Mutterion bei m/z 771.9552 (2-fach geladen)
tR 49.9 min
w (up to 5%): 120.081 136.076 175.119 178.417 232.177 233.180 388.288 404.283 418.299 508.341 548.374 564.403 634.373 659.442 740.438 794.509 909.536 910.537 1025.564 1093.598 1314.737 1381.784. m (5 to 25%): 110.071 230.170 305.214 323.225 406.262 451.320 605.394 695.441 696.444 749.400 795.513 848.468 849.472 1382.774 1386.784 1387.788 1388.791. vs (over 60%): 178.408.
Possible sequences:
  [TMTpro]-TIDDVPFK[TMTpro] | 99%
Modified residues: a TMTpro tag on the N-terminus and a TMTpro tag on K8 | Theoretical neutral mass: 1541.8950 Da | Mass error: +0.5 ppm | Explained intensity: 28% | Protein match: Folliculin-interacting protein 1 (FNIP1, Q8TF40) | Position in protein: 848-855 | Precursor neutral mass: 1541.896 Da | Residues whose order the peaks leave open: I2-D3, P6-F7
Annotated peaks: y1 at 451.320, y3 at 695.441, y4 at 794.509, y5 at 909.536, b1 at 406.262, b3 at 634.373, b4 at 749.400, b5 at 848.468, immonium F at 120.081, tag ion at 305.214, y5 isotope at 910.537

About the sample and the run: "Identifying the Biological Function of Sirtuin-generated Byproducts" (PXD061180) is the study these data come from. Species: Homo sapiens. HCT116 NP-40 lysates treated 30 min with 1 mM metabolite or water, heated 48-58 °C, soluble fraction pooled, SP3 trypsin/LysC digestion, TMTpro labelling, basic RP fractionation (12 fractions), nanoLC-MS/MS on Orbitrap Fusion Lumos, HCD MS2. Experimental condition: strain: HCT116; material: cell lysate; extract: soluble fraction after 48-58 °C heat gradient; multiplexed treatments: water control, O-acetyl-ADP-ribose, ADP-ribose, nicotinamide, NAD, AMP (1 mM each). Enzymatic digestion was performed using trypsin. Acquisition: HCD on Orbitrap Fusion Lumos.